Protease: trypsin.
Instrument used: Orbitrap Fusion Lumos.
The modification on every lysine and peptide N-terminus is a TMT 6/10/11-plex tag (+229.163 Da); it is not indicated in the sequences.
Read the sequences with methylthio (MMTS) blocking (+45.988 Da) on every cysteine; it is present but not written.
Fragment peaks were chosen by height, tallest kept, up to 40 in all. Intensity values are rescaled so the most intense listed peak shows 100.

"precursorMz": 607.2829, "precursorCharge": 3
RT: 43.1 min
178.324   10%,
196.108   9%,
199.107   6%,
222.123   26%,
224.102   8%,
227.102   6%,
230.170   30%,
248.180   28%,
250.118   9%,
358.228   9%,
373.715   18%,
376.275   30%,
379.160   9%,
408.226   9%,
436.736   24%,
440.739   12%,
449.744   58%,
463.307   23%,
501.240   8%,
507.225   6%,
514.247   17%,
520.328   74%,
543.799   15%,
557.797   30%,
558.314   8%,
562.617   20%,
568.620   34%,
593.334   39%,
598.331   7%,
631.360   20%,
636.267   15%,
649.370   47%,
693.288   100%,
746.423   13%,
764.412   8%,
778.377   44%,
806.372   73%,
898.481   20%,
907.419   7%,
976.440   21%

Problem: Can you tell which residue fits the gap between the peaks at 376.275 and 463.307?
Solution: Peak-to-peak difference 87.032; matches serine (S), residue mass 87.032.

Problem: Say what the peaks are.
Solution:
mz,ion
199.107,PE-28 internal
227.102,PE internal
230.170,whole tag
358.228,b1
373.715,y5^2+
376.275,y1
408.226,y6-98^2+
463.307,y2
507.225,b2
520.328,y3
543.799,y9-98^2+
631.360,y4-18
636.267,b3
649.370,y4
693.288,b4
746.423,y5
778.377,a5
806.372,b5
907.419,b6
976.440,b7-98

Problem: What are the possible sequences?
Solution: QCEGITS[+79.9663]PEGSK, probability 99%